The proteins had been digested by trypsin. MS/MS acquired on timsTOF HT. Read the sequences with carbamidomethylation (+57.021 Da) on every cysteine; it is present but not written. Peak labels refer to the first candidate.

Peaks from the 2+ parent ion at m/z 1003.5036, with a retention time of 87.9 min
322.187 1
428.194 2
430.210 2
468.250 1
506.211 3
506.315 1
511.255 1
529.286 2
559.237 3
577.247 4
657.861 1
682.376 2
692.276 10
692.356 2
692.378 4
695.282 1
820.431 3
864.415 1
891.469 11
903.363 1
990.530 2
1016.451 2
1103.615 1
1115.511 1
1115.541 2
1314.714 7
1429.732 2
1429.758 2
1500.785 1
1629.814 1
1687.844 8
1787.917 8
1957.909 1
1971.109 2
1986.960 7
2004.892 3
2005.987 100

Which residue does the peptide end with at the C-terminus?
Arginine (R)

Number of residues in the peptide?
19 residues.

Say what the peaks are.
{"322.19": "y2", "506.32": "y4", "692.38": "y6", "820.43": "y7", "891.47": "y8", "990.53": "y9", "1103.62": "y10", "1314.71": "y12", "657.86": "y12++", "1429.73": "y13", "1500.79": "y14", "1787.92": "y17", "506.21": "b5", "577.25": "b6", "692.28": "b7", "903.36": "b9", "1016.45": "b10", "1115.51": "b11", "559.24": "b6-H2O", "2005.99": "precursor"}

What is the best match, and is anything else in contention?
MSVGMADPNLVAQGEALFR (99%)

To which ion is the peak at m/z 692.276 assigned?
What appears at m/z 692.276 is b7, namely the first 7 residues (MSVGMAD), charge 1+.

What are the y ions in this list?
y2, y4, y6, y7, y8, y9, y10, y12, y13, y14 and y17.

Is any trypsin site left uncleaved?
No site was missed.